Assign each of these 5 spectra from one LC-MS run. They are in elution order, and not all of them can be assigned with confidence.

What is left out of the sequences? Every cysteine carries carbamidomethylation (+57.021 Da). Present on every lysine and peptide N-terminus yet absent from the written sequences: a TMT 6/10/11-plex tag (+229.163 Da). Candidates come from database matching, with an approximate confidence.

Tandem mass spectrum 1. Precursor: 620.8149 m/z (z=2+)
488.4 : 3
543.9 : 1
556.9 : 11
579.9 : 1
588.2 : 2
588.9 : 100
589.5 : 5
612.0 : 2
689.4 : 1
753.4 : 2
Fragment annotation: 488.4 is y4, 753.4 is b4, 612.0 is prec-18^2
Interpretation: M[Oxidation]M[Oxidation]NDSILR, low, 60%; else something unlisted, low, 40%

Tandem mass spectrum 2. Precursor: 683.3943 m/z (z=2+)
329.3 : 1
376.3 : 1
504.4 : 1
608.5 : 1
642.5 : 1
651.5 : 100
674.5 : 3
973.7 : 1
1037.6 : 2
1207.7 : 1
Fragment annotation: 376.3 is y1 +K, 504.4 is y2 +Q, 1037.6 is y7, 329.3 is b1 +V
Interpretation: VSM[Oxidation]EAVQK, fairly high, 90%
Modified residues: oxidation on M3
Explained intensity: 5%
Order taken from the database: S2-V6

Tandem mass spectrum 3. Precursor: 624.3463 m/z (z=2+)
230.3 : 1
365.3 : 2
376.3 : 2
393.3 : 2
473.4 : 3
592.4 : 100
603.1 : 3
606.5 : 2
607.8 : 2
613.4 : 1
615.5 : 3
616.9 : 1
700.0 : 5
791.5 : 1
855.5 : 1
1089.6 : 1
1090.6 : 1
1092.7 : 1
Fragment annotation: 376.3 is y1 +K, 393.3 is b1 +Y, 365.3 is a1, 615.5 is prec-18^2
Interpretation: YM[Oxidation]GGFAK, fairly high, 90%
Modified residues: oxidation on M2
Explained intensity: 6%
Order taken from the database: M2-A6

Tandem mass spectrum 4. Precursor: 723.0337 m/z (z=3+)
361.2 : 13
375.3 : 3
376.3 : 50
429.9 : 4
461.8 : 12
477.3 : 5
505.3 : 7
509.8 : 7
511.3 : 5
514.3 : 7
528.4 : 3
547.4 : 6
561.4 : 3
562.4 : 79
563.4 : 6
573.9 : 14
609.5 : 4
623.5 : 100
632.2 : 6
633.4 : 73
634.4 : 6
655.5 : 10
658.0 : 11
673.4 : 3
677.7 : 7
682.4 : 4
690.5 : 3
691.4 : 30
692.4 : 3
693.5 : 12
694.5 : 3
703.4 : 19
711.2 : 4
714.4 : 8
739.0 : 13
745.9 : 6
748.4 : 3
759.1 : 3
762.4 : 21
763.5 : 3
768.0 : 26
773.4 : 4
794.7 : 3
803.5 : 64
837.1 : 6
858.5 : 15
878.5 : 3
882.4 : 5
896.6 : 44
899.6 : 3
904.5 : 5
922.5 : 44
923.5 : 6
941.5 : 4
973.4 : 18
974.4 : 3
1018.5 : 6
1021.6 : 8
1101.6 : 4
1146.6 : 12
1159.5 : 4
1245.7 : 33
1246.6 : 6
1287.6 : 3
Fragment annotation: 376.3 is y1 +K, 562.4 is y2 +W, 691.4 is y3 +E, 762.4 is y4 +A, 922.5 is y5 +C, 461.8 is y5^2, 1021.6 is y6 +V, 511.3 is y6^2, 655.5 is y8^2 +CQ, 768.0 is y10^2 +PQ, 505.3 is b2 +QF, 633.4 is b3 +Q, 858.5 is b5 +PQ, 1018.5 is b6 +C, 509.8 is b6^2, 1146.6 is b7 +Q, 573.9 is b7^2, 1245.7 is b8 +V, 623.5 is b8^2, 703.4 is b9^2 +C, 739.0 is b10^2 +A, 803.5 is b11^2 +E, 896.6 is b12^2 +W, 673.4 is y3-18, 904.5 is y5-18, 477.3 is a2, 563.4 is y2 isotope, 634.4 is b3 isotope, 692.4 is y3 isotope, 763.5 is y4 isotope, 923.5 is y5 isotope, 1246.6 is b8 isotope
Interpretation: QFQPQCQVCAEWK, high, 99%
Modified residues: only the fixed ones
Explained intensity: 81%
Order taken from the database: Q1-F2, P4-Q5

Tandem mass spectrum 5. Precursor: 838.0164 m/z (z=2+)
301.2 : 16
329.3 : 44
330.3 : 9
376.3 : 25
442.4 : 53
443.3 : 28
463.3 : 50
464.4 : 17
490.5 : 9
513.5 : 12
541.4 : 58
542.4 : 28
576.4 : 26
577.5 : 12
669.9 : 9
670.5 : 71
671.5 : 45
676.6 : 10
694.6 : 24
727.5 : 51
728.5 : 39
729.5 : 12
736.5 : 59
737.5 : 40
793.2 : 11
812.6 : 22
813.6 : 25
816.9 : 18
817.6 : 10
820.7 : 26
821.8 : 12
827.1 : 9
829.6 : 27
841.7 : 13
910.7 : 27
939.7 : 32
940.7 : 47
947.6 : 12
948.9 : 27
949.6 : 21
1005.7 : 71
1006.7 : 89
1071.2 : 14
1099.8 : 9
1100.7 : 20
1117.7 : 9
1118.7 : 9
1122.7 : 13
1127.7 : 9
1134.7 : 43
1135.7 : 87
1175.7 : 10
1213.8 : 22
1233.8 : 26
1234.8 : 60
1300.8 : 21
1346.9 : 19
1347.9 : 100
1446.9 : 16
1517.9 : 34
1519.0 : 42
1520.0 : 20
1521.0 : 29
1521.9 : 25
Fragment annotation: 376.3 is y1 +K, 463.3 is y2 +S, 576.4 is y3 +I, 736.5 is y4 +C, 1005.7 is y7 +GIV, 1134.7 is y8 +E, 1233.8 is y9 +V, 1346.9 is y10 +L, 329.3 is b1 +V, 442.4 is b2 +L, 541.4 is b3 +V, 670.5 is b4 +E, 727.5 is b5 +G, 939.7 is b7 +IV, 1099.8 is b8 +C, 817.6 is y5-18, 1117.7 is y8-17, 301.2 is a1, 513.5 is a3, 812.6 is a6, 464.4 is y2 isotope, 542.4 is b3 isotope, 577.5 is y3 isotope
Interpretation: VLVEGIVCISK, high, 99%
Modified residues: only the fixed ones
Explained intensity: 40%
Order taken from the database: I6-V7

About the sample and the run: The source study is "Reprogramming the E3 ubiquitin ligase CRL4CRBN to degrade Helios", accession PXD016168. The sample was prepared from Homo sapiens. Experimental condition: run type: fraction series; strain: Jurkat; material: cells; health: T-cell acute lymphoblastic leukemia cell line; time: 4 hours; tmt channels: vehicle (DMSO) x3, ALV1 1 µM, ALV2 1 µM; fraction: 15. The proteins were cleaved with trypsin. Instrument: Orbitrap Fusion Lumos; fragmentation: CID. Fragment m/z values are accurate only to about 0.5.